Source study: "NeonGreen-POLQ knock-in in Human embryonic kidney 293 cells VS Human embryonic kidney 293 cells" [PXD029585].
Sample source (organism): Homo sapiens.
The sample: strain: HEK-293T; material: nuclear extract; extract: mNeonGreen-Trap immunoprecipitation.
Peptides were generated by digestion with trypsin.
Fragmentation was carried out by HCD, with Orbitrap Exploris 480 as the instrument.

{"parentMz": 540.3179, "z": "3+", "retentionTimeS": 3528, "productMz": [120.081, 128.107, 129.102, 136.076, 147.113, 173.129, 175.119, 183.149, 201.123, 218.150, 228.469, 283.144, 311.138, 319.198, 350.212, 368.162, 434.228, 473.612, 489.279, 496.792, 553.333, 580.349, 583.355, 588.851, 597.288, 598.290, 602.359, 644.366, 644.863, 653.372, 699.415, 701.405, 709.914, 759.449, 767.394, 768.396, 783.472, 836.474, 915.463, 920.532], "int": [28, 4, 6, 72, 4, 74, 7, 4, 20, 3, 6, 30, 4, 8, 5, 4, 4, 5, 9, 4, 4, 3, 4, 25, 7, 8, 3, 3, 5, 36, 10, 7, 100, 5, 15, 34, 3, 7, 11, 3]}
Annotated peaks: 175.119 [y1 +R], 489.279 [y4 +QVS], 602.359 [y5 +I], 699.415 [y6 +P], 350.212 [y6++], 836.474 [y7 +H], 496.792 [y8++ +R], 553.333 [y9++ +L], 588.851 [y10++ +A], 653.372 [y11++ +E], 709.914 [y12++ +L], 473.612 [y12+++], 759.449 [y13++ +V], 201.123 [b2 +TV], 783.472 [b7], 920.532 [b8 +H], 644.366 [y11-H2O++], 644.863 [y11-NH3++], 701.405 [y12-NH3++], 173.129 [a2]
First choice: TVLEALRHPIQVSR (near certain)
Mods: none
Share of listed intensity explained: 56%
Bond coverage: 11 of 13
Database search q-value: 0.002
Measured neutral mass: 1617.932 Da
Specificity: one end was not made by the enzyme
Stretches of unproven order: Q11-S13